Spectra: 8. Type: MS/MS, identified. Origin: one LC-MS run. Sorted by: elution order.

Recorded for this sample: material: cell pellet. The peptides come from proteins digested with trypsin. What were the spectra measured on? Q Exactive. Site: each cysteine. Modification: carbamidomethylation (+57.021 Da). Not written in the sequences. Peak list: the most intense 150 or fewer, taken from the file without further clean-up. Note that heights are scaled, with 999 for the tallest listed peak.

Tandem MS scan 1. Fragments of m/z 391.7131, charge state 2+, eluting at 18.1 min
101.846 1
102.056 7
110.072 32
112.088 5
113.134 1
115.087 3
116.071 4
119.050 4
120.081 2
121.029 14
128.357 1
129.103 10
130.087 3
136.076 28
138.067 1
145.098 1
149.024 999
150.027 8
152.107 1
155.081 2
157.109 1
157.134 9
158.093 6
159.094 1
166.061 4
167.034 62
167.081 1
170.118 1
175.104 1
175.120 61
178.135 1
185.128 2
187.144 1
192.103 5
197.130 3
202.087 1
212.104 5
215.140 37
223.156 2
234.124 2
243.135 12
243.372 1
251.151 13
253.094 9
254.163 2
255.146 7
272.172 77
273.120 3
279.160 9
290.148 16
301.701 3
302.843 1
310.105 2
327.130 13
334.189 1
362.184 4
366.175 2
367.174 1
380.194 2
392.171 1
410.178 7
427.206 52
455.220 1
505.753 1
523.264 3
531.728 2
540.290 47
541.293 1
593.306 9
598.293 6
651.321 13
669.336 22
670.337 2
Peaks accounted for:
Imm-R-NH3 112.09
y1-H2O 157.11
a2 157.13
y1-NH3 158.09
y1 175.12
b2 185.13
y2-H2O 254.16
y2-NH3 255.15
y2 272.17
y5 598.29
y6-H2O 651.32
y6 669.34
y6+i 670.34
Proposed sequence: IAPNDPR, 90%
Bonds covered: 4 of 6
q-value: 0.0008

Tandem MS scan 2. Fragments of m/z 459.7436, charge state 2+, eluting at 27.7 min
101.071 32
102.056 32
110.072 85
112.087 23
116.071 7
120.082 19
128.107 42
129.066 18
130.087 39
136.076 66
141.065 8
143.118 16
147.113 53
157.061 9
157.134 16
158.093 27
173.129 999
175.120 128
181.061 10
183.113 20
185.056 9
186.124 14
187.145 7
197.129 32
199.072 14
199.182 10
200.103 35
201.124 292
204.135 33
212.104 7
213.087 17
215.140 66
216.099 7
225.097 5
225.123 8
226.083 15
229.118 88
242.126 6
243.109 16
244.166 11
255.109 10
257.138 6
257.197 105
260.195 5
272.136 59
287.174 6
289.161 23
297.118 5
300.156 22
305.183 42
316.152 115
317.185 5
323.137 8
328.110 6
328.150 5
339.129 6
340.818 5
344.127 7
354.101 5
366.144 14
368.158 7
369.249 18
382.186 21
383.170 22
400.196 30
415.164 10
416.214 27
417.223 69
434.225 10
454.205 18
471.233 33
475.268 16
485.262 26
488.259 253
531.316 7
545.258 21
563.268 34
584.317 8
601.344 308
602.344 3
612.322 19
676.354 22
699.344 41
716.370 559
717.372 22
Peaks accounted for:
a1 102.06
y1-NH3 130.09
y1 147.11
y2-H2O 186.12
y2 204.14
a2 215.14
b2-H2O 225.12
y3-H2O 287.17
y3 305.18
y4-H2O 416.21
y4 434.23
b4 485.26
y5-H2O 545.26
y5 563.27
y6 676.35
Proposed sequence: ELLEETGK, 90%
Bonds covered: 6 of 7
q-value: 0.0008

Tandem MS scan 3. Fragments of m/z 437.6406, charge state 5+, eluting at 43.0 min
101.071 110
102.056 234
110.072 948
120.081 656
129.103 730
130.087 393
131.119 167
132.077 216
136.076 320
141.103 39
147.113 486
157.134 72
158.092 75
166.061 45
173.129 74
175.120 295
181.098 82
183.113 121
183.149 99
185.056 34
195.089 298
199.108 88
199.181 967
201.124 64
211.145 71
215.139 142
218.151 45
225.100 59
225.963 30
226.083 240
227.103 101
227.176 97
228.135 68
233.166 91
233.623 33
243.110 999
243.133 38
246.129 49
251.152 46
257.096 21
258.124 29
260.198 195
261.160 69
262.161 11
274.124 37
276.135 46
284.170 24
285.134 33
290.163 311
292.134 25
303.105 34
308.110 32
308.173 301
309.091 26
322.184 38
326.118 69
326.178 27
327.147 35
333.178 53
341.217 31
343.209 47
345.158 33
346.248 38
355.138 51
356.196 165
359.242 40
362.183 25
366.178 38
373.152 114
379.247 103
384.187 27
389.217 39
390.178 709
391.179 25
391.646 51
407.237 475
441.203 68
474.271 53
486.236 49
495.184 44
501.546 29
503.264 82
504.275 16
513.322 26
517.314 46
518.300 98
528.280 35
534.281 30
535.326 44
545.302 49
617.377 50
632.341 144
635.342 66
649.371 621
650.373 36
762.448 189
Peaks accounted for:
Imm-E 102.06
Imm-H 110.07
y1-H2O 129.10
y1-NH3 130.09
y1 147.11
b2 195.09
y2-NH3 201.12
y2 218.15
b3-H2O 290.16
b3 308.17
y3 346.25
internal-DIH 366.18
a4 379.25
b4 407.24
internal-PEVD 441.20
b6 617.38
y6 635.34
Proposed sequence: HGLVPIIEPEVDIHSSDKAK, 90%
Bonds covered: 8 of 19
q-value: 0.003

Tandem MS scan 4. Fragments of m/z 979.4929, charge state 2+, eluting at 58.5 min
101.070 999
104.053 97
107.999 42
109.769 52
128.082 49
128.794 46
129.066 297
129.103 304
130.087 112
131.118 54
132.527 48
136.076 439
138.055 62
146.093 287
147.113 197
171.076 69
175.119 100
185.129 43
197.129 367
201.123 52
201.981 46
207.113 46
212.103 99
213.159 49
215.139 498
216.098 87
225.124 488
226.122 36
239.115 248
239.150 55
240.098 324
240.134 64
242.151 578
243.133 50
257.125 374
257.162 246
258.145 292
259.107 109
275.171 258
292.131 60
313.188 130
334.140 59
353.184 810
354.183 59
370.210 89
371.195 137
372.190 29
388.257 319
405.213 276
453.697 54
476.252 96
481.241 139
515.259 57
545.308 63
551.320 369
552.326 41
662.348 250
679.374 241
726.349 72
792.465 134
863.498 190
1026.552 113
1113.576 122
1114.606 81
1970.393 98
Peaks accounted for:
Imm-Q 101.07
Imm-M 104.05
y1-H2O 129.10
y1-NH3 130.09
Imm-Y 136.08
y1 147.11
internal-AL 185.13
a2 215.14
internal-NT 216.10
b2-H2O 225.12
internal-LQ 242.15
b2 243.13
internal-QQ 257.13
y2-H2O 257.16
y2-NH3 258.15
y2 275.17
internal-QY 292.13
internal-ALQ 313.19
b3-H2O 353.18
internal-LQQ 370.21
b3 371.20
y3 388.26
internal-LQY 405.21
internal-YALQ 476.25
b4-H2O 481.24
y4 551.32
y4+i 552.33
y5-NH3 662.35
y5 679.37
y6 792.47
y7 863.50
y8 1026.55
y9 1113.58
Proposed sequence: ELQQMNTSYALQYLQK, 99%
Bonds covered: 11 of 15
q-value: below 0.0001

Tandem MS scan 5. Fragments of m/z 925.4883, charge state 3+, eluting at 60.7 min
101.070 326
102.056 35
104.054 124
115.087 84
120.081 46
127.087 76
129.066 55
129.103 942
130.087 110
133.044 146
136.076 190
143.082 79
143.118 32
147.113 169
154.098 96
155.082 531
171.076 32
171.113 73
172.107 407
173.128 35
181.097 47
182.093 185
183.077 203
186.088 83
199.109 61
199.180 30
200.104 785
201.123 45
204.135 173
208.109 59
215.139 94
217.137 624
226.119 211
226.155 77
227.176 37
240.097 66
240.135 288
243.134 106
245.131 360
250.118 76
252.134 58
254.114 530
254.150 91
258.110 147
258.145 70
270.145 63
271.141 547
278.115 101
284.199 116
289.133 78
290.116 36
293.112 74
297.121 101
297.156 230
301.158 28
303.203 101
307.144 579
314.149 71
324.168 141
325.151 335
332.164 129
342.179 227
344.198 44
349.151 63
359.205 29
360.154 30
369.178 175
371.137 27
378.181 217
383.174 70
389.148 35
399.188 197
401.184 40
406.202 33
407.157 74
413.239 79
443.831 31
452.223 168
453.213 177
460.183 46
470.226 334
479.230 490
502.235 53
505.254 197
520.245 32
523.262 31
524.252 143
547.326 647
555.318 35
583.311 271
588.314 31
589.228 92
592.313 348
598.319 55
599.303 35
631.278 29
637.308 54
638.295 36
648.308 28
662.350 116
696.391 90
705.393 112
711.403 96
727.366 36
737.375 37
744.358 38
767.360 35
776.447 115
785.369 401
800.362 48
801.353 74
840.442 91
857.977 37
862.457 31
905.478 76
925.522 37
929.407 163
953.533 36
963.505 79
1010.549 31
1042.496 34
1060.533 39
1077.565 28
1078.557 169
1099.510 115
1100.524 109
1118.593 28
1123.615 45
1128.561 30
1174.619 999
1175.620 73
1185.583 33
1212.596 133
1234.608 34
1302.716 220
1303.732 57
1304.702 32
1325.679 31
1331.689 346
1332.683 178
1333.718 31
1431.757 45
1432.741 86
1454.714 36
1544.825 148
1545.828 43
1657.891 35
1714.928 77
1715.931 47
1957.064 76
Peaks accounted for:
a1 101.07
Imm-E 102.06
internal-AA-CO 115.09
y1-H2O 129.10
y1-NH3 130.09
Imm-C(cam) 133.04
Imm-Y 136.08
internal-AA 143.08
internal-LG-CO 143.12
y1 147.11
internal-LG 171.11
a2 172.11
internal-PT-H2O 181.10
b2-H2O 182.09
b2-NH3 183.08
internal-AN 186.09
internal-PT 199.11
internal-LL-CO 199.18
b2 200.10
internal-IT 215.14
internal-KP 226.16
internal-LL 227.18
internal-EK-H2O 240.14
internal-EL 243.13
internal-NY-CO 250.12
internal-PTA-H2O 252.13
b3-NH3 254.11
internal-EK 258.15
internal-PTA 270.15
b3 271.14
internal-NY 278.12
internal-LGL 284.20
y2-H2O 289.13
y2-NH3 290.12
internal-YE 293.11
y2 307.14
internal-QAN 314.15
b4-H2O 324.17
b4-NH3 325.15
b4 342.18
y6-H2O(2+) 344.20
internal-ANY 349.15
y3 378.18
internal-NYE-H2O 389.15
internal-PTAE 399.19
internal-NYE 407.16
internal-ELGL 413.24
b5-H2O 452.22
b5-NH3 453.21
internal-PTAEA 470.23
y4 479.23
b6-H2O 523.26
b6-NH3 524.25
internal-PTAEAI 583.31
y5 592.31
b7-H2O 637.31
b7-NH3 638.30
y6 705.39
b8-H2O 800.36
b8-NH3 801.35
b16-H2O(2+) 840.44
y16(2+) 857.98
y8 905.48
b9-H2O 929.41
b10-H2O 1042.50
y10-NH3 1060.53
y10 1077.57
b11-H2O 1099.51
y11 1174.62
y11+i 1175.62
b12-H2O 1212.60
y12 1302.72
b13-H2O 1325.68
y13 1431.76
b14-H2O 1454.71
y14 1544.83
y14+i 1545.83
y16 1714.93
y16+i 1715.93
y18 1957.06
Proposed sequence: QAAAQANYELGLLEKPTAEAIITACK, 99%
Bonds covered: 17 of 25
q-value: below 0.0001
Apparently also in the isolation window: MISSTPGVDTSLDPFVGK/2 at m/z 925.97, with y2 204.14, b2 245.13, y3 303.20, b3 332.16, b5 520.25, y5 547.33, y6 662.35, y13 1331.69, y14 1432.74

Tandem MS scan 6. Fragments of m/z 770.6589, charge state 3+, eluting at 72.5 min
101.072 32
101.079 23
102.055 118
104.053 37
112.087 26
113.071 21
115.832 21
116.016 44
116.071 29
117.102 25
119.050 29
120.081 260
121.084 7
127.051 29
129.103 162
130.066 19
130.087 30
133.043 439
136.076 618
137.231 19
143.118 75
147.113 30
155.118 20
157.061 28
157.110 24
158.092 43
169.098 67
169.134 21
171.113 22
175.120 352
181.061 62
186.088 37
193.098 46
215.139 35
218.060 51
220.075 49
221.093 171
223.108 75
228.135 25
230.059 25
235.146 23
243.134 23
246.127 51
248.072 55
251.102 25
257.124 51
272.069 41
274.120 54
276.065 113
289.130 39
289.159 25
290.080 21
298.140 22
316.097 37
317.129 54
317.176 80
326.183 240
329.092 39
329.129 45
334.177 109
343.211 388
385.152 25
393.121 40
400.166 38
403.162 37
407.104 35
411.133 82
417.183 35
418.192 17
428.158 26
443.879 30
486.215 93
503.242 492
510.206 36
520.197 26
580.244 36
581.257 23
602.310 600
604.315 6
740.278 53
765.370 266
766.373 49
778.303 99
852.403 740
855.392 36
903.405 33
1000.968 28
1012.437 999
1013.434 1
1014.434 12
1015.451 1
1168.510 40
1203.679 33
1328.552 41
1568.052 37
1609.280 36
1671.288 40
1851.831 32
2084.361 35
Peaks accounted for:
Imm-E 102.06
Imm-M 104.05
Imm-R-NH3 112.09
Imm-C(cam) 133.04
Imm-Y 136.08
internal-GL-CO 143.12
y1-H2O 157.11
y1-NH3 158.09
internal-PA 169.10
internal-GL 171.11
y1 175.12
a2 193.10
internal-IE-CO 215.14
internal-CG 218.06
internal-CS-CO 220.08
b2 221.09
internal-SY-CO 223.11
internal-CS-H2O 230.06
internal-IE 243.13
internal-CS 248.07
internal-SY 251.10
internal-EC-H2O 272.07
internal-DC 276.07
internal-EC 290.08
internal-CGV 317.13
y3-NH3 326.18
internal-CPA 329.13
b3 334.18
y3 343.21
internal-CSY-H2O 393.12
internal-MDC 407.10
internal-CSY 411.13
internal-GLMD 417.18
y7-NH3(2+) 418.19
y4-NH3 486.22
y4 503.24
internal-VCSY 510.21
b5 580.24
y5 602.31
b6 740.28
y6 765.37
y6+i 766.37
y7 852.40
y8 1012.44
y8+i 1013.43
y11 1328.55
Proposed sequence: YGLMDCIECGVCSYVCPAR, 99%
Bonds covered: 12 of 18
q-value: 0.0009

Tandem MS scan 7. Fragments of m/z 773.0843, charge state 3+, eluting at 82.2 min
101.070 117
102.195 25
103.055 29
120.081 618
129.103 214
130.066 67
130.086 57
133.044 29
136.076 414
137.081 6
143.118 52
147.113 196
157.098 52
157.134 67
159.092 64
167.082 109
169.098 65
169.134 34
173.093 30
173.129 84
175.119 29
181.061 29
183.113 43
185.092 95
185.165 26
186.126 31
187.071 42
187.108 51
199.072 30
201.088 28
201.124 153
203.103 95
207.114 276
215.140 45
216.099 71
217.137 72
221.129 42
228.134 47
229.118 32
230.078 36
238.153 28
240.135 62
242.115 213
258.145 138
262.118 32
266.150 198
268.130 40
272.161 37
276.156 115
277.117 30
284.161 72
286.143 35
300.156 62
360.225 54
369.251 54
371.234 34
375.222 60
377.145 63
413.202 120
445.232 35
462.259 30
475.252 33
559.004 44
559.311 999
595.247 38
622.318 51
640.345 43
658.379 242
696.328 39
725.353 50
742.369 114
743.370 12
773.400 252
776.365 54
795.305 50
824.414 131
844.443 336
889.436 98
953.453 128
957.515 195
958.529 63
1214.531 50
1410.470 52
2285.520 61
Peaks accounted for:
Imm-Q 101.07
Imm-F 120.08
y1-H2O 129.10
y2-NH3(2+) 130.07
y1-NH3 130.09
y1 147.11
internal-PS-CO 157.10
internal-PS-H2O 167.08
internal-SV-H2O 169.10
internal-TA 173.09
a2 173.13
b2-H2O 183.11
internal-PS 185.09
internal-EG 187.07
internal-SV 187.11
b2 201.12
internal-SQ 216.10
internal-LN 228.13
internal-VE 229.12
y2-H2O 258.15
internal-NF 262.12
internal-VPS-H2O 266.15
internal-VTA 272.16
y2 276.16
internal-VPS 284.16
internal-ADV 286.14
internal-EGL 300.16
y3 375.22
internal-PSVE 413.20
y4-NH3 445.23
y4 462.26
y5 559.31
y6 658.38
b7-NH3 725.35
b7 742.37
b7+i 743.37
y8 844.44
b8 889.44
Proposed sequence: ISQEGLNFVTASILADVPSVEK, 99%
Bonds covered: 10 of 21
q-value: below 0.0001

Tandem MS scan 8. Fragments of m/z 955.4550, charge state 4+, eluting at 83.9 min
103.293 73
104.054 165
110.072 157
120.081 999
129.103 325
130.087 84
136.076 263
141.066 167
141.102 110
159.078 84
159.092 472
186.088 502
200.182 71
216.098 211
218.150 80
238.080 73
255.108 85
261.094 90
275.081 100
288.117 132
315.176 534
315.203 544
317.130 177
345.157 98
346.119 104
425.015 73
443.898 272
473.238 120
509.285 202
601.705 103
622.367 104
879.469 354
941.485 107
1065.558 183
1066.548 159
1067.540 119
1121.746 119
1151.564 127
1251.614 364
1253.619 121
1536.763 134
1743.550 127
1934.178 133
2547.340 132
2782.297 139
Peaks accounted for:
Imm-M 104.05
Imm-H 110.07
Imm-F 120.08
y1-H2O 129.10
y1-NH3 130.09
Imm-W 159.09
b2 186.09
internal-NT 216.10
y2 218.15
internal-NC 275.08
y3 315.20
b3 317.13
internal-CAL 345.16
internal-NCA 346.12
internal-KENT 473.24
y5 509.29
y6 622.37
y8 879.47
y9 1065.56
y10 1251.61
y13 1536.76
Proposed sequence: NAMESIKENTIFTNCALTEDGDIWWEQIGHPAK, 90%
Bonds covered: 10 of 32
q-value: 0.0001